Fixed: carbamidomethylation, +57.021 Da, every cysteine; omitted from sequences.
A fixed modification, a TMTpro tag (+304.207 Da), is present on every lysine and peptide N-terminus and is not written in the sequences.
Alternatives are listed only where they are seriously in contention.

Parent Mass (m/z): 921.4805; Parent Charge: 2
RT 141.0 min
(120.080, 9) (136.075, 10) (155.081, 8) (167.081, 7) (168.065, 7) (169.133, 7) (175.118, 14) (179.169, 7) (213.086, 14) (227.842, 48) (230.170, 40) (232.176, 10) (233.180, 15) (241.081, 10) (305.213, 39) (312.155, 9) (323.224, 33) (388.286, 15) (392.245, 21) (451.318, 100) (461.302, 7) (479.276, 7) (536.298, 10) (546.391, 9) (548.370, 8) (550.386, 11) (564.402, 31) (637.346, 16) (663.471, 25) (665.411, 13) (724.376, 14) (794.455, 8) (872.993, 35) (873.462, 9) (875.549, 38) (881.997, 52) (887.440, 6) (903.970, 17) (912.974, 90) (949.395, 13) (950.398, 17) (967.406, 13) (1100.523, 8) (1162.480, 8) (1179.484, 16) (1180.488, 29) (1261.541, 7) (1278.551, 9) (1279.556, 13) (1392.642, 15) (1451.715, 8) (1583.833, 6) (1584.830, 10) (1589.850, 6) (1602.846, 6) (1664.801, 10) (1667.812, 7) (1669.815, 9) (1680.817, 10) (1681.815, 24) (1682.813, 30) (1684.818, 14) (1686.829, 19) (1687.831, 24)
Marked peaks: y1 at 451.318, cleaved tag at 305.213, y5 at 875.549, y2 at 564.402, y3 at 663.471, b1 at 392.245, b4 at 637.346, b8 at 1179.484, b5 at 724.376, b9 isotope at 1279.556, b6 at 967.406, b6-H2O at 949.395, imm Y at 136.075, b3 at 536.298, PDV internal at 312.155, y2-H2O at 546.391, b9 at 1278.551, b2 at 479.276
What it could be:
1. SSGTSY[Phospho]PDVLK, very strong, 99%
PTMs: phosphorylation on Y6
Chemical formula: C66[13C]14H131N14[15N]4O28P
Calculated monoisotopic mass: 1840.9469 Da
Mass error: -0.2 ppm
Protein: Serine protease 1 (PRSS1, P00760)
Location: 149-159
Residues whose order the peaks leave open: P7-D8

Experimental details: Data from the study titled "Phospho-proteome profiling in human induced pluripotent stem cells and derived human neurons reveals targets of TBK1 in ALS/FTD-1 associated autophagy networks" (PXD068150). Sample origin: Homo sapiens. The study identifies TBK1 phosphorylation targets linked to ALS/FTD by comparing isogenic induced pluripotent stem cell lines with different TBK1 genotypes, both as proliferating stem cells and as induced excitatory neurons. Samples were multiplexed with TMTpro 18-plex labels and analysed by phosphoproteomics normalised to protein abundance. The sample was digested using trypsin. The experiment used HCD for fragmentation.